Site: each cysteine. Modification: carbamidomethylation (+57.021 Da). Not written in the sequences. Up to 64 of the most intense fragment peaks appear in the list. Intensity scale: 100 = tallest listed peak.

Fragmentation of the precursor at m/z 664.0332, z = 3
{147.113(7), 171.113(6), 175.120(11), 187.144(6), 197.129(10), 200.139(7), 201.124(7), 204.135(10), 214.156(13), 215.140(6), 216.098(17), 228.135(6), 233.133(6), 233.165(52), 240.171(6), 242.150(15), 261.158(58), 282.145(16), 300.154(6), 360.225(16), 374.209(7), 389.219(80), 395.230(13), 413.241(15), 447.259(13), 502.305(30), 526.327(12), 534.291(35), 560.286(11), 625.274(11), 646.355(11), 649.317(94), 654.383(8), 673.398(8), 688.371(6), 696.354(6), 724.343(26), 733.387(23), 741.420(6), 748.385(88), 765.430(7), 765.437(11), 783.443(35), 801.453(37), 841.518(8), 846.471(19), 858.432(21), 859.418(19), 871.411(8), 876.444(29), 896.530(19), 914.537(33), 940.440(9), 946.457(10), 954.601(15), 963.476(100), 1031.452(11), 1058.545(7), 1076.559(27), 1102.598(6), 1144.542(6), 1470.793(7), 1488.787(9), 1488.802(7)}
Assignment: FIQIPTTLLSQVDSSVGGK
Chance of being right: 99%
Mods: none
Share of listed intensity explained: 78%
Bond coverage: 14 of 18
Protein: 3-dehydroquinate synthase (aroB, A0ABD0BLS1)
Protein positions: 124-142
Species: Enterobacter cloacae
Stretches of unproven order: F1-I2, P5-T7, V16-G17
Ions assigned:
147.113: y1
204.135: y2
360.225: y4
447.259: y5
534.291: y6
649.317: y7
748.385: y8
876.444: y9
963.476: y10
1076.559: y11
1488.787: y15
261.158: b2
389.219: b3
502.305: b4
801.453: b7
914.537: b8
858.432: y9-H2O
859.418: y9-NH3
946.457: y10-NH3
1058.545: y11-H2O
1470.793: y15-H2O
783.443: b7-H2O
896.530: b8-H2O
233.165: a2
187.144: TL-CO internal
197.129: TL-H2O internal
200.139: QV-CO internal
201.124: LS internal
214.156: IQ-CO internal
215.140: TL internal
216.098: SQ internal
228.135: QV internal
242.150: IQ internal
282.145: PTT-H2O internal
300.154: PTT internal
413.241: IPTT internal
526.327: PTTLL internal

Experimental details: In terms of species, the sample is from Enterobacter cloacae. Conditions of this sample: strain: ATCC 23355; material: cell lysate; extract: streptavidin enrichment of click-labelled proteins. The sample was digested using trypsin. Instrument used: Q Exactive Plus. Charge deconvolution was applied to those fragments whose charge was readable.